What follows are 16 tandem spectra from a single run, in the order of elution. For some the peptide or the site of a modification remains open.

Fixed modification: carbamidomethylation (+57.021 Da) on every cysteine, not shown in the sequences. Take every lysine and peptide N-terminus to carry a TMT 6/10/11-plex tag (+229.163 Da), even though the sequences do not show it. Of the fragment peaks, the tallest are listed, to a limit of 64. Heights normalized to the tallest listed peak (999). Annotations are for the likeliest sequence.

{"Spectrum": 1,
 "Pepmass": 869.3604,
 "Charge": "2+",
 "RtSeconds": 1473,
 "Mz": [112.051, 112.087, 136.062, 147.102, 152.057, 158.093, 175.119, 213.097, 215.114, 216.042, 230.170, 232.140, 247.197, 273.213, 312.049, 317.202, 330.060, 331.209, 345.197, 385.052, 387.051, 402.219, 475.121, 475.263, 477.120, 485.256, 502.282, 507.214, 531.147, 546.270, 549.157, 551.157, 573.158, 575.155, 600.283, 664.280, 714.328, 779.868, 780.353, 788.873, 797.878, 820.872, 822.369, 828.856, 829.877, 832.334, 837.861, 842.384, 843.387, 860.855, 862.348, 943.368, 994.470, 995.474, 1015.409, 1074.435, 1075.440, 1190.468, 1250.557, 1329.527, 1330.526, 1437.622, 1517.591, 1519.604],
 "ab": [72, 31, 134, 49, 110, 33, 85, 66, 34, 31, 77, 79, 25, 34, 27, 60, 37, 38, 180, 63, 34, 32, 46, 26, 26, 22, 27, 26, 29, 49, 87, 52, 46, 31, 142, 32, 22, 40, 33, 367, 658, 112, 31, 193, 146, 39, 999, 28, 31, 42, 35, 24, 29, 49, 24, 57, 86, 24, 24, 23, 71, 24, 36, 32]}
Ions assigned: 175.119 (y1), 232.140 (y2), 331.209 (y3), 475.263 (y5), 832.334 (y8), 1074.435 (y10), 345.197 (b1), 402.219 (b2), 664.280 (b4), 158.093 (y1-NH3), 215.114 (y2-NH3), 943.368 (y9-NH3), 1329.527 (y13-CH4SO), 485.256 (b3-CH4SO), 600.283 (b4-CH4SO), 714.328 (b5-CH4SO), 842.384 (b6-CH4SO), 317.202 (a1), 112.087 (R-NH3 immonium), 216.042 (Y(ph) immonium), 230.170 (tag ion)
Matches:
1. DGM[Oxidation]DNQGGY[Phospho]GSVGR (highly likely)

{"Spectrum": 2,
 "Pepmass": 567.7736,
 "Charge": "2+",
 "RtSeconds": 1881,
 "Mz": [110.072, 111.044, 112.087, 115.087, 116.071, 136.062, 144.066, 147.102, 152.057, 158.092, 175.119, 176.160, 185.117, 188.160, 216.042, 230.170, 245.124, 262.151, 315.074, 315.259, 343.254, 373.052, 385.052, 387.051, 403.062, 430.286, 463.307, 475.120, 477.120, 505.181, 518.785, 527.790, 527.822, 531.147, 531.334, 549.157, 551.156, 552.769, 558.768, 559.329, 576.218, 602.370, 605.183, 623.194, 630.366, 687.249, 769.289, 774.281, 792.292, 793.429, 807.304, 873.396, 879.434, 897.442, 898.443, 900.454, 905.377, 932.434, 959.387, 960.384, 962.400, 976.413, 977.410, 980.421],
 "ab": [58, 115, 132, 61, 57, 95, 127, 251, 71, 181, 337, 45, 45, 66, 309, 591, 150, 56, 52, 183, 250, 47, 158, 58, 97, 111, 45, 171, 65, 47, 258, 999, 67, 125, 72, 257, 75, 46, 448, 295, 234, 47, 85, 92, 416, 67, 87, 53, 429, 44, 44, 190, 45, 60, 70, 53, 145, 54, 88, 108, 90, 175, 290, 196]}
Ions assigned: 175.119 (y1), 262.151 (y2), 505.181 (y3), 576.218 (y4), 792.292 (y6), 343.254 (b1), 430.286 (b2), 559.329 (b3), 630.366 (b4), 873.396 (b5), 158.092 (y1-NH3), 245.124 (y2-NH3), 687.249 (y5-H2O), 774.281 (y6-H2O), 315.259 (a1), 531.334 (a3), 602.370 (a4), 518.785 (precursor-H3PO4²⁺), 558.768 (precursor-H2O²⁺), 531.147 (internal SEAY[Phospho]), 112.087 (R-NH3 immonium), 216.042 (Y(ph) immonium), 230.170 (tag ion)
Matches:
1. LSEAY[Phospho]SR (almost certain)

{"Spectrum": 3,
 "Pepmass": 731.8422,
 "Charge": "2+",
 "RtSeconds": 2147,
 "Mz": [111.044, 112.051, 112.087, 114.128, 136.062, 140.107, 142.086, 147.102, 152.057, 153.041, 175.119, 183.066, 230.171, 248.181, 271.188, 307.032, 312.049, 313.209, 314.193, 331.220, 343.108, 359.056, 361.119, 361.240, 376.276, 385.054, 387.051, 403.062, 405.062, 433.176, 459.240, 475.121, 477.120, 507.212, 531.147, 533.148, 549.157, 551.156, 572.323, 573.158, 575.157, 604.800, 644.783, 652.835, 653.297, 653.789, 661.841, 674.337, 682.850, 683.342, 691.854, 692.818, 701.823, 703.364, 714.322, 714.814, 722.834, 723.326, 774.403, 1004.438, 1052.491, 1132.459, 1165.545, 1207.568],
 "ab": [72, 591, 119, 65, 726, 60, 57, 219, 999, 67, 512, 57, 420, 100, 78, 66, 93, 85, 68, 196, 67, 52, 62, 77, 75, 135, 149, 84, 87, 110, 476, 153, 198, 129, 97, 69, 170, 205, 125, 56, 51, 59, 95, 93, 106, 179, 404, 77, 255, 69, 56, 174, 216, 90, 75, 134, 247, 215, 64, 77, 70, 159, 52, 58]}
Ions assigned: 175.119 (y1), 331.220 (y2), 1004.438 (y7), 459.240 (b3), 572.323 (b4), 703.364 (b5), 774.403 (b6), 1132.459 (b8), 644.783 (b9²⁺), 313.209 (y2-H2O), 314.193 (y2-NH3), 682.850 (precursor-H3PO4²⁺), 722.834 (precursor-H2O²⁺), 723.326 (precursor-NH3²⁺), 112.087 (R-NH3 immonium), 230.171 (tag ion)
Matches:
1. GGDLMAY[Phospho]DRR (almost certain)

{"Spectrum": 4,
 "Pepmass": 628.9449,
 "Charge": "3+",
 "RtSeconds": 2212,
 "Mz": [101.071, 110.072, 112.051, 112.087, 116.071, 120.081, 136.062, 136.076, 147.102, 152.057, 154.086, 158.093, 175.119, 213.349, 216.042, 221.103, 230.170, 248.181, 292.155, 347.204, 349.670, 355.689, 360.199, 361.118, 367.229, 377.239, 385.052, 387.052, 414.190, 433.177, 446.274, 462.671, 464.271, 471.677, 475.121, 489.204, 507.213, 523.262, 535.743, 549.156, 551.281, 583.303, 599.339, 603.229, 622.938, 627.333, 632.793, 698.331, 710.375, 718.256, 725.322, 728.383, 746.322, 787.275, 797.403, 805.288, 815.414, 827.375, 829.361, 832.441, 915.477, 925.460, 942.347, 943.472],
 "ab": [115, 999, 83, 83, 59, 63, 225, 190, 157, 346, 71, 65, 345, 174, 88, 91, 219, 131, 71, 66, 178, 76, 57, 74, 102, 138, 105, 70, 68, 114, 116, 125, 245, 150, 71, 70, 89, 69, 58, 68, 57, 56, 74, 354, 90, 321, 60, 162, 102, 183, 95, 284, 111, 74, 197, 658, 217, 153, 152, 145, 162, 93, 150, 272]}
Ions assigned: 175.119 (y1), 360.199 (y3), 603.229 (y4), 718.256 (y5), 805.288 (y6), 942.347 (y7), 471.677 (y7²⁺), 377.239 (b1), 464.271 (b2), 627.333 (b3), 728.383 (b4), 815.414 (b5), 943.472 (b6), 158.093 (y1-NH3), 787.275 (y6-H2O), 462.671 (y7-H2O²⁺), 710.375 (b4-H2O), 797.403 (b5-H2O), 925.460 (b6-H2O), 632.793 (b9-H2O²⁺), 599.339 (a3), 915.477 (a6), 622.938 (precursor-H2O³⁺), 101.071 (Q immonium), 110.072 (H immonium), 112.087 (R-NH3 immonium), 120.081 (F immonium), 136.076 (Y immonium), 216.042 (Y(ph) immonium), 230.170 (tag ion)
Matches:
1. FSYTSQHSDY[Phospho]GQR (almost certain)

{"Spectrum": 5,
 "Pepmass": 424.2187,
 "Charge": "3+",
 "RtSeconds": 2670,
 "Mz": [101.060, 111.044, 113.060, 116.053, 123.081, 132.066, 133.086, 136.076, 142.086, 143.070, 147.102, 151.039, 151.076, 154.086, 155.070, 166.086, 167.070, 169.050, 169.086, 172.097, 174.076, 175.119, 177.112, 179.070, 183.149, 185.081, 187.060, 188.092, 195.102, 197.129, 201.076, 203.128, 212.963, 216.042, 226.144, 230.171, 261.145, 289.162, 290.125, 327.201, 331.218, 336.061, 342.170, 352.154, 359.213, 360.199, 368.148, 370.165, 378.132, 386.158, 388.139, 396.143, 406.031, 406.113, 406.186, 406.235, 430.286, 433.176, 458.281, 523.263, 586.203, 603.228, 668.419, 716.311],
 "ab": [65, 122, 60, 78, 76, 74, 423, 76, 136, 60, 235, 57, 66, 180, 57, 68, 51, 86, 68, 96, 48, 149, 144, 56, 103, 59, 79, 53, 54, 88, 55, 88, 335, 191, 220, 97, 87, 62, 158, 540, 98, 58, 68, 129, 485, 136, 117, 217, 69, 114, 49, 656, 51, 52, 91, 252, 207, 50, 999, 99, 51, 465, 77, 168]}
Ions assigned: 175.119 (y1), 289.162 (y2), 360.199 (y3), 603.228 (y4), 716.311 (y5), 359.213 (b1), 458.281 (b2), 668.419 (b4), 586.203 (y4-NH3), 331.218 (a1), 430.286 (a2), 136.076 (Y immonium), 216.042 (Y(ph) immonium), 230.171 (tag ion)
Matches:
1. EVPIY[Phospho]ANR (almost certain)

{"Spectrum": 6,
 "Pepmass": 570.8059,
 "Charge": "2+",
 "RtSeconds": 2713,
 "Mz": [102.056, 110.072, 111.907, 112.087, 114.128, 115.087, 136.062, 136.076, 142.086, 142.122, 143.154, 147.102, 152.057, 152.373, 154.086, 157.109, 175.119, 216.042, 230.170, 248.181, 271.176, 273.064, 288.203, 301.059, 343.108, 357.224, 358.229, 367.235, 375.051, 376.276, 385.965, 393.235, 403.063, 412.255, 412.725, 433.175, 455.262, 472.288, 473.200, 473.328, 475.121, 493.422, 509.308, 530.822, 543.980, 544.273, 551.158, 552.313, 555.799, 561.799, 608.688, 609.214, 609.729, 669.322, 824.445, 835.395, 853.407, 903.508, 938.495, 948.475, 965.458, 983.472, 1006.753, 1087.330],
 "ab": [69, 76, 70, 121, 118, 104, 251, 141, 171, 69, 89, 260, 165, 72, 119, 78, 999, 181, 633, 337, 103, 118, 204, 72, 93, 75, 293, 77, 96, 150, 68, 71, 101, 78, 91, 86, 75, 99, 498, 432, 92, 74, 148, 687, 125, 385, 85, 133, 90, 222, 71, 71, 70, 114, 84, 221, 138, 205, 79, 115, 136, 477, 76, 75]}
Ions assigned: 175.119 (y1), 288.203 (y2), 472.288 (y4), 473.200 (b1), 669.322 (b3), 853.407 (b5), 157.109 (y1-H2O), 271.176 (y2-NH3), 357.224 (y3-H2O), 455.262 (y4-NH3), 552.313 (y5-NH3), 835.395 (b5-H2O), 948.475 (b6-H2O), 544.273 (a2), 561.799 (precursor-H2O²⁺), 112.087 (R-NH3 immonium), 136.076 (Y immonium), 216.042 (Y(ph) immonium), 230.170 (tag ion)
Matches:
1. Y[Phospho]VPPSLR (highly likely)

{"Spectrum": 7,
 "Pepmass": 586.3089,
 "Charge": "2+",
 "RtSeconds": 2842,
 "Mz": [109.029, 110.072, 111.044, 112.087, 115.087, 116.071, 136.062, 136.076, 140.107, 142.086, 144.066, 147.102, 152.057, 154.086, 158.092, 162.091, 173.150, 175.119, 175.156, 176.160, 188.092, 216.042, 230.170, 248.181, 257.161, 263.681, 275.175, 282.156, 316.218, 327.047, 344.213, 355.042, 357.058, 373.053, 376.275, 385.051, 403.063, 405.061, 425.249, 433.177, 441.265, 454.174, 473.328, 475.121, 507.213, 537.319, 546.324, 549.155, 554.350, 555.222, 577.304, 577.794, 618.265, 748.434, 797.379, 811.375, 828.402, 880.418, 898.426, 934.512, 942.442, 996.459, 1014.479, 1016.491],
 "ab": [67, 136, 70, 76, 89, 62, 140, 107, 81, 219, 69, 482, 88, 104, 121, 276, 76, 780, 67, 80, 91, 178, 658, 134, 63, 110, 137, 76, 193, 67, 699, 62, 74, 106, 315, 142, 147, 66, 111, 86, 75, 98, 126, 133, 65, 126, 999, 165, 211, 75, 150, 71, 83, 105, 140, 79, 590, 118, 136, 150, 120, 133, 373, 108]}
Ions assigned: 175.119 (y1), 618.265 (y4), 828.402 (y6), 344.213 (b1), 441.265 (b2), 554.350 (b3), 797.379 (b4), 898.426 (b5), 158.092 (y1-NH3), 257.161 (y2-NH3), 811.375 (y6-NH3), 880.418 (b5-H2O), 316.218 (a1), 537.319 (precursor-H3PO4²⁺), 577.304 (precursor-H2O²⁺), 577.794 (precursor-NH3²⁺), 454.174 (internal PIY[Phospho]), 555.222 (internal PIY[Phospho]T), 112.087 (R-NH3 immonium), 136.076 (Y immonium), 216.042 (Y(ph) immonium), 230.170 (tag ion)
Matches:
1. NPIY[Phospho]TVR (almost certain)

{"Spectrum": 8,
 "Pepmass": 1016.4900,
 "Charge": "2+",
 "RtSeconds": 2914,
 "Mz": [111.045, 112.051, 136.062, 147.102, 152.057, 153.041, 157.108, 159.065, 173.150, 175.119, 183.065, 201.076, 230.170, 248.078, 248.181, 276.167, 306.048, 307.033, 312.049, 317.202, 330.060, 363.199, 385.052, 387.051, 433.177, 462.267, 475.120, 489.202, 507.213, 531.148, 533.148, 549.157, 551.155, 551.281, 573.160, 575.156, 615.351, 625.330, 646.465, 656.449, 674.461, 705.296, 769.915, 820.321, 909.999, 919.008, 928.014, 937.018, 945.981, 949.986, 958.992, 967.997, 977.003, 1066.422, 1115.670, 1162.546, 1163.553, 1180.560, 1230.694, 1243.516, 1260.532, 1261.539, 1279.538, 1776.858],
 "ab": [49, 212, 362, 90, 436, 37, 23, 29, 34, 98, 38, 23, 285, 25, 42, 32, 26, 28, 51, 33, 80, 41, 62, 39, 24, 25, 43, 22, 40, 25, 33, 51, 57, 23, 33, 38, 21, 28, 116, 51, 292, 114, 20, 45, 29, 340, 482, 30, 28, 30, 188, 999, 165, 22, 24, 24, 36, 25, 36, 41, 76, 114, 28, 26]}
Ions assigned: 175.119 (y1), 276.167 (y2), 363.199 (y3), 462.267 (y4), 705.296 (y5), 820.321 (y6), 317.202 (b1), 674.461 (b2), 157.108 (y1-H2O), 1066.422 (y8-H3PO4), 1260.532 (y10-H3PO4), 656.449 (b2-H2O), 615.351 (b7-H3PO4²⁺), 646.465 (a2), 230.170 (tag ion), 1261.539 (y10-H3PO4 isotope)
Matches:
1. SKPPYT[Phospho]DY[Phospho]VSTR (almost certain)

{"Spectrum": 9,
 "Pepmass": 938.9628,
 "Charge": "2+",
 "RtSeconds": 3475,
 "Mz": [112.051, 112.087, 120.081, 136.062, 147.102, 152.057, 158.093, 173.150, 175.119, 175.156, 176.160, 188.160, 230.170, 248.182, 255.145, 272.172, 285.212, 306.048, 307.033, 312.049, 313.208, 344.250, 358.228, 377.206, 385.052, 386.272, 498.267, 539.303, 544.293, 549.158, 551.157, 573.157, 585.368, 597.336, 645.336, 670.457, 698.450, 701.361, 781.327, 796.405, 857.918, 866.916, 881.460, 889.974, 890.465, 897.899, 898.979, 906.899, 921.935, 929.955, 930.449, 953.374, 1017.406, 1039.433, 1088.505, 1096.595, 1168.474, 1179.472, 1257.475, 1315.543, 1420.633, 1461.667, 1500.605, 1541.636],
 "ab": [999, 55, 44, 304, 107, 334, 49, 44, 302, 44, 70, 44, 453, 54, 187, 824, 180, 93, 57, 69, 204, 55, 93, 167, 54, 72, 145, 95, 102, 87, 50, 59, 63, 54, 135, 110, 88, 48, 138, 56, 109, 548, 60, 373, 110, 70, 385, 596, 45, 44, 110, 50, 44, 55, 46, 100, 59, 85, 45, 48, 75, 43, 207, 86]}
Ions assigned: 175.119 (y1), 781.327 (y5), 953.374 (y7), 1179.472 (y9), 386.272 (b1), 585.368 (b3), 698.450 (b4), 1096.595 (b8), 158.093 (y1-NH3), 670.457 (a4), 889.974 (precursor-H3PO4²⁺), 929.955 (precursor-H2O²⁺), 930.449 (precursor-NH3²⁺), 112.087 (R-NH3 immonium), 230.170 (tag ion)
Matches:
1. RAQIPEGDY[Phospho]LSYR (more likely than not)
2. RAQIPEGDYLSY[Phospho]R (less likely)
The site of the modification is ambiguous.

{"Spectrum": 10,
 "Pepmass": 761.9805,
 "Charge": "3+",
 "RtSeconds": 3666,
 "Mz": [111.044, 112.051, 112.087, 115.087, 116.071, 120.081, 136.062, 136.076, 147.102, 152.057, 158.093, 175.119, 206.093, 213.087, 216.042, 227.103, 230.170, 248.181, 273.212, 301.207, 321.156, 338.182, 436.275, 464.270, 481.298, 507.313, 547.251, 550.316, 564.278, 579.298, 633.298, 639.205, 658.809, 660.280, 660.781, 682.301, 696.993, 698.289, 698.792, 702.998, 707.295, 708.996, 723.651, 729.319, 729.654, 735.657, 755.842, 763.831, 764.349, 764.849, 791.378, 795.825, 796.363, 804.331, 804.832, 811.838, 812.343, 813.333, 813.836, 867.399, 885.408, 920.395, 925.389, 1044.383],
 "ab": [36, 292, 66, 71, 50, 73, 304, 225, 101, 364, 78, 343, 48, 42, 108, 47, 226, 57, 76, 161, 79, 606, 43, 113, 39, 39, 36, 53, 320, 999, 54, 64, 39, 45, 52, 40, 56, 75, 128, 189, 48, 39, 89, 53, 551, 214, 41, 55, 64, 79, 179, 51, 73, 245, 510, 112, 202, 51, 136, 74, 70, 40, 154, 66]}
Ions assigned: 175.119 (y1), 338.182 (y2), 564.278 (y4), 301.207 (b1), 464.270 (b2), 579.298 (b3), 791.378 (b5), 660.280 (b8²⁺), 158.093 (y1-NH3), 321.156 (y2-NH3), 547.251 (y4-NH3), 633.298 (y5-H3PO4), 796.363 (y6-H3PO4), 867.399 (y7-H3PO4), 698.289 (y10-H3PO4²⁺), 804.331 (y12-H3PO4²⁺), 811.838 (b11-H3PO4²⁺), 273.212 (a1), 436.275 (a2), 729.319 (precursor-H3PO4³⁺), 213.087 (internal DP), 227.103 (internal PE), 112.087 (R-NH3 immonium), 136.076 (Y immonium), 216.042 (Y(ph) immonium), 230.170 (tag ion), 660.781 (b8²⁺ isotope), 698.792 (y10-H3PO4²⁺ isotope), 812.343 (b11-H3PO4²⁺ isotope)
Matches:
1. AYDPDY[Phospho]ERAYS[Phospho]PEYR (almost certain)

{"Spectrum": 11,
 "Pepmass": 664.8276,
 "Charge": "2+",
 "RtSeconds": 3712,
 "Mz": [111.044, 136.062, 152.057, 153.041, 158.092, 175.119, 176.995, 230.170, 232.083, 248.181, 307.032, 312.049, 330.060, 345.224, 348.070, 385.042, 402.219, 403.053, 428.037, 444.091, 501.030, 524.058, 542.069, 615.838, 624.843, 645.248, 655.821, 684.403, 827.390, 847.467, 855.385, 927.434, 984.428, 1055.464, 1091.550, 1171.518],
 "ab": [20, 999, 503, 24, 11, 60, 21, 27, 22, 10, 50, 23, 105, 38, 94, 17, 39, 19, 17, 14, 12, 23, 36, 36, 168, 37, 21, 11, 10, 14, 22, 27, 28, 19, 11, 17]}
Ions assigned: 175.119 (y1), 345.224 (y3), 684.403 (y6), 927.434 (y7), 402.219 (b2), 645.248 (b3), 855.385 (b5), 984.428 (b6), 1055.464 (b7), 158.092 (y1-NH3), 827.390 (a5), 615.838 (precursor-H3PO4²⁺), 655.821 (precursor-H2O²⁺), 230.170 (tag ion)
Matches:
1. GDY[Phospho]PLEAVR (highly likely)

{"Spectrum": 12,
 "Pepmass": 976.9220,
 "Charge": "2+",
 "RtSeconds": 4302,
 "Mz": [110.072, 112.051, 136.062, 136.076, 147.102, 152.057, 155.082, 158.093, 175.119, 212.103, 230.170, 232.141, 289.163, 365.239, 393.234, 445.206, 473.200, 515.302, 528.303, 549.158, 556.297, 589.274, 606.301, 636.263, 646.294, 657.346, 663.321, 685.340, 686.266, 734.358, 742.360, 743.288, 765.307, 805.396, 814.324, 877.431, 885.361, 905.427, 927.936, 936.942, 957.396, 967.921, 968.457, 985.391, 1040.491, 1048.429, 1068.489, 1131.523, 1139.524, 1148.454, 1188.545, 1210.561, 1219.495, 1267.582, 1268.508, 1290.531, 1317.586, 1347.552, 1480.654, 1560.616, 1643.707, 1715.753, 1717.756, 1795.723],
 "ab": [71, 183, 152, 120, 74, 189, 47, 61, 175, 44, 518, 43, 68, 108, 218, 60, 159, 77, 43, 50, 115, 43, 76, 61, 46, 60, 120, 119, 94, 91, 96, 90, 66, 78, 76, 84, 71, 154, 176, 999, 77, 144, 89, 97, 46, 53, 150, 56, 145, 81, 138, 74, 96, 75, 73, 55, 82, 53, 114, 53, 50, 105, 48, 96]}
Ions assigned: 175.119 (y1), 232.141 (y2), 289.163 (y3), 606.301 (y6), 663.321 (y7), 734.358 (y8), 805.396 (y9), 968.457 (y10), 1131.523 (y11), 1188.545 (y12), 1317.586 (y13), 1560.616 (y14), 393.234 (b1), 636.263 (b2), 765.307 (b3), 985.391 (b5), 1148.454 (b6), 1219.495 (b7), 1290.531 (b8), 1347.552 (b9), 158.093 (y1-NH3), 589.274 (y6-NH3), 646.294 (y7-NH3), 365.239 (a1), 957.396 (a5), 927.936 (precursor-H3PO4²⁺), 967.921 (precursor-H2O²⁺), 212.103 (internal GPG), 136.076 (Y immonium), 230.170 (tag ion)
Matches:
1. YY[Phospho]EGYYAAGPGYGGR (about even)
2. Y[Phospho]YEGYYAAGPGYGGR (less likely)
3. YYEGYY[Phospho]AAGPGYGGR (less likely)
The site of the modification is ambiguous.

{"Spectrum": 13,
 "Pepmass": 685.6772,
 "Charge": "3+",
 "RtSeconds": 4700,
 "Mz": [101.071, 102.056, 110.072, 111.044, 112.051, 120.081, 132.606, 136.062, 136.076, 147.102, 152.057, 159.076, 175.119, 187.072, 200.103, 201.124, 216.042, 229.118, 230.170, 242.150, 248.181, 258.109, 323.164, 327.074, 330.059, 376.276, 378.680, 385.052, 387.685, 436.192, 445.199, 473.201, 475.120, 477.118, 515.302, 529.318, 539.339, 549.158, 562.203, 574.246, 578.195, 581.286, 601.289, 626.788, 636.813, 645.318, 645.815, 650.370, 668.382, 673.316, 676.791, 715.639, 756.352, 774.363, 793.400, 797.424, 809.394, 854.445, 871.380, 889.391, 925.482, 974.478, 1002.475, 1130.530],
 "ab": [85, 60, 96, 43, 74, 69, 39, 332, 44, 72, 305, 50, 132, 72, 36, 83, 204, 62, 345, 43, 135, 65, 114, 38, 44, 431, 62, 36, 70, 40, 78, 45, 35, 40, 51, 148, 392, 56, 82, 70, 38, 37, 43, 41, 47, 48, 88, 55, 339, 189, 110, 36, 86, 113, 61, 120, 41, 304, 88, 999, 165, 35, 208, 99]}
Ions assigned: 376.276 (y1), 539.339 (y2), 668.382 (y3), 797.424 (y4), 854.445 (y5), 925.482 (y6), 473.201 (b1), 574.246 (b2), 673.316 (b3), 774.363 (b4), 889.391 (b5), 1002.475 (b6), 1130.530 (b7), 650.370 (y3-H2O), 756.352 (b4-H2O), 871.380 (b5-H2O), 645.318 (a3), 974.478 (a6), 159.076 (internal GE-CO), 187.072 (internal GE), 200.103 (internal QA), 201.124 (internal TV), 229.118 (internal DL), 242.150 (internal LQ), 258.109 (internal AGE), 101.071 (Q immonium), 102.056 (E immonium), 136.076 (Y immonium), 216.042 (Y(ph) immonium), 230.170 (tag ion)
Matches:
1. Y[Phospho]TVTDLQAGEEYK (almost certain)

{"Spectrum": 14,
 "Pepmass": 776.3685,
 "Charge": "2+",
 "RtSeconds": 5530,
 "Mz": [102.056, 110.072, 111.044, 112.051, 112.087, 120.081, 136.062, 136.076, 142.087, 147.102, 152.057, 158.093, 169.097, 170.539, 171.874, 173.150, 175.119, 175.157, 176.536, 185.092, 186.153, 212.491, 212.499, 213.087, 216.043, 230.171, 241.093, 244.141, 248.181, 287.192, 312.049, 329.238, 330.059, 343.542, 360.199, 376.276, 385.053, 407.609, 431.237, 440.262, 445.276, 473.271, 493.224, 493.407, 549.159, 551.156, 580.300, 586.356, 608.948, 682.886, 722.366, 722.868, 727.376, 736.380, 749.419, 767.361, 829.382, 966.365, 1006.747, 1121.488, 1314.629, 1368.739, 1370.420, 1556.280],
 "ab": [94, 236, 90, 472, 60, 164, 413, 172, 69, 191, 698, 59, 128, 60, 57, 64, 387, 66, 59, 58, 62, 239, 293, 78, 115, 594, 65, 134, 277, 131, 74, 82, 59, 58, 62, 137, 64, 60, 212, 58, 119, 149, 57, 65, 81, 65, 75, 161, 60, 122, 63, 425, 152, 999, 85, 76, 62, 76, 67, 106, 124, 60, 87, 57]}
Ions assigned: 175.119 (y1), 360.199 (y3), 431.237 (y4), 966.365 (y7), 287.192 (b1), 473.271 (b2), 586.356 (b3), 749.419 (b4), 1121.488 (b6), 158.093 (y1-NH3), 445.276 (a2), 727.376 (precursor-H3PO4²⁺), 767.361 (precursor-H2O²⁺), 102.056 (E immonium), 112.087 (R-NH3 immonium), 136.076 (Y immonium), 216.043 (Y(ph) immonium), 230.171 (tag ion)
Matches:
1. GWLYY[Phospho]EAGQR (about even)
2. GWLY[Phospho]YEAGQR (about even)
The site of the modification is ambiguous.

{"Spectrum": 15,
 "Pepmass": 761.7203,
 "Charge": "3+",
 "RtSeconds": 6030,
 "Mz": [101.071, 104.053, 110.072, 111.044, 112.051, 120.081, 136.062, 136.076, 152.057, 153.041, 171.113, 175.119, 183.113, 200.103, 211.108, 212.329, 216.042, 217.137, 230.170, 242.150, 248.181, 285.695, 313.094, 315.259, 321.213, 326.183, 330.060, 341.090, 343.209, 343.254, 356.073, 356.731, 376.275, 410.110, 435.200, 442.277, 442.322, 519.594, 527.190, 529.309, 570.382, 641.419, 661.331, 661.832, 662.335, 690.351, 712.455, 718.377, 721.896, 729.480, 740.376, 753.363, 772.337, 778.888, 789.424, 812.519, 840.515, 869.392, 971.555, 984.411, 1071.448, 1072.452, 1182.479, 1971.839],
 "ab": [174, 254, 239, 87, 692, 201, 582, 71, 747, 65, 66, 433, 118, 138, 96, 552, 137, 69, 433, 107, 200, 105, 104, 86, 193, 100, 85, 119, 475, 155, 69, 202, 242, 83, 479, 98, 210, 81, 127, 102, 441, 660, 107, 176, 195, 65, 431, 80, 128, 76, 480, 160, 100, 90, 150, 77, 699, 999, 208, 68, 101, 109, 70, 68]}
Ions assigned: 175.119 (y1), 343.209 (y3), 442.277 (y4), 529.309 (y5), 772.337 (y6), 869.392 (y7), 435.200 (y7²⁺), 984.411 (y8), 1071.448 (y9), 343.254 (b1), 442.322 (b2), 570.382 (b3), 641.419 (b4), 712.455 (b5), 840.515 (b6), 971.555 (b7), 326.183 (y3-NH3), 1182.479 (y10-NH3), 315.259 (a1), 812.519 (a6), 200.103 (internal QA), 242.150 (internal LQ), 313.094 (internal PY[Phospho]-CO), 341.090 (internal PY[Phospho]), 527.190 (internal PY[Phospho]SV), 101.071 (Q immonium), 104.053 (M immonium), 136.076 (Y immonium), 216.042 (Y(ph) immonium), 230.170 (tag ion), 1072.452 (y9 isotope)
Matches:
1. LVQAAQMLQSDPY[Phospho]SVPAR (almost certain)

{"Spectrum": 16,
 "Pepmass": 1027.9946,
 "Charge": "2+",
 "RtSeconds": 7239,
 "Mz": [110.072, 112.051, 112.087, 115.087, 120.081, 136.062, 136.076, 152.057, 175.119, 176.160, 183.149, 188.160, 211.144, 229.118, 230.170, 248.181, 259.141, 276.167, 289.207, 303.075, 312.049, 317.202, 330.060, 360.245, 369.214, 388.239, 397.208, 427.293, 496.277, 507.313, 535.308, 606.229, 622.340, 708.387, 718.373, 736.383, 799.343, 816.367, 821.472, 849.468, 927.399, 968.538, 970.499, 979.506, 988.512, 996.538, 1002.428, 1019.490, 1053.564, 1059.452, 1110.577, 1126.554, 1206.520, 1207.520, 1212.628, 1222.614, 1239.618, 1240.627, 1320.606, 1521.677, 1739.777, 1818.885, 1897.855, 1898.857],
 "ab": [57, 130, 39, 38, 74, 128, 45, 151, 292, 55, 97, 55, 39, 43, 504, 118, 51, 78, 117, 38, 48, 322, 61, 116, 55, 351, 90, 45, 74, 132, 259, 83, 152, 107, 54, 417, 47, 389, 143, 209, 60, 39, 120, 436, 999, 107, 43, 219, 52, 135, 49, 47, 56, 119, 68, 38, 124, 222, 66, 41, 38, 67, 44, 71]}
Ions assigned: 175.119 (y1), 276.167 (y2), 606.229 (y4), 816.367 (y6), 1002.428 (y8), 1059.452 (y9), 1206.520 (y10), 317.202 (b1), 388.239 (b2), 535.308 (b3), 622.340 (b4), 736.383 (b5), 849.468 (b6), 996.538 (b7), 1053.564 (b8), 1110.577 (b9), 1239.618 (b10), 259.141 (y2-NH3), 799.343 (y6-NH3), 927.399 (y7-H2O), 718.373 (b5-H2O), 979.506 (b7-NH3), 289.207 (a1), 360.245 (a2), 507.313 (a3), 708.387 (a5), 821.472 (a6), 968.538 (a7), 1019.490 (precursor-NH3²⁺), 183.149 (internal PL-CO), 211.144 (internal PL), 397.208 (internal GEPL), 112.087 (R-NH3 immonium), 120.081 (F immonium), 136.076 (Y immonium), 230.170 (tag ion)
Matches:
1. SAFSNLFGGEPLSY[Phospho]TR (almost certain)

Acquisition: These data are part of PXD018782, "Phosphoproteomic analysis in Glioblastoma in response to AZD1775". Taxonomy: Homo sapiens. Experimental condition: strain: patient-derived xenograft line GBM22; material: glioblastoma xenograft tumour tissue; health: glioblastoma; method: TMT6plex labelling. Cleaved with trypsin. Fragmented by HCD.